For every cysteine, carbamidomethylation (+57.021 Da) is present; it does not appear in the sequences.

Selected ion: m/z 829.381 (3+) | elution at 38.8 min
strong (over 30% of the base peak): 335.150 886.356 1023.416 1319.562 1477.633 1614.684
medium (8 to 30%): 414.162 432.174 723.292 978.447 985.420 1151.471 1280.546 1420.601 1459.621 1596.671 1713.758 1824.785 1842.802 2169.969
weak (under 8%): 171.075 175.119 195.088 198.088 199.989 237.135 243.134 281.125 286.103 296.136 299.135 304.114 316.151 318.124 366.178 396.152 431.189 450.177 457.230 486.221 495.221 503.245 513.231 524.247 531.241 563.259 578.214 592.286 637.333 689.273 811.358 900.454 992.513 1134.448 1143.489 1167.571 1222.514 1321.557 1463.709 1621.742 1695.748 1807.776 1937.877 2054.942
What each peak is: y1 (175.119) | y2 (335.150) | y3 (450.177) | y4 (563.259) | y5 (723.292) | y6 (886.356) | y7 (1023.416) | y8 (1151.471) | y9 (1222.514) | y10 (1319.562) | y11 (1420.601) | y12 (1477.633) | y13 (1614.684) | y14 (1713.758) | y15 (1842.802) | y16^2+ (978.447) | y17 (2054.942) | y18 (2169.969) | b5 (432.174) | b6 (531.241) | b12 (1167.571) | b15 (1463.709) | y2-NH3 (318.124) | y8-NH3 (1134.448) | y12-H2O (1459.621) | y13-H2O (1596.671) | y14-H2O (1695.748) | y15-H2O (1824.785) | y16-H2O (1937.877) | b3-H2O (198.088) | b4-H2O (299.135) | b5-H2O (414.162) | b6-H2O (513.231) | a6 (503.245) | int. HG (195.088) | int. VH (237.135) | int. IE (243.134) | int. STD-H2O (286.103) | int. HGT (296.136) | int. STD (304.114) | int. TDV (316.151) | int. EVH (366.178) | int. DVIE (457.230)
Call: AGSTDVIEVHGTPAQHYCIDCR (99%)
Chemical formula: C103H160N32O36S2; Monoisotopic mass: 2485.1114 Da; Explained intensity: 87%; Backbone bonds with an ion: 18 of 21; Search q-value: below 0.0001; Source protein: NAD-dependent protein deacetylase (cobB, A0A0B7H155); Location: 113-134; Observed mass: 2485.121 Da

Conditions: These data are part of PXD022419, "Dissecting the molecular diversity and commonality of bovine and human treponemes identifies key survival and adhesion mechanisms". Conditions of this sample: organism: Treponema phagedenis; material: cell pellet. The protease here was trypsin. Analysis was carried out on Q Exactive.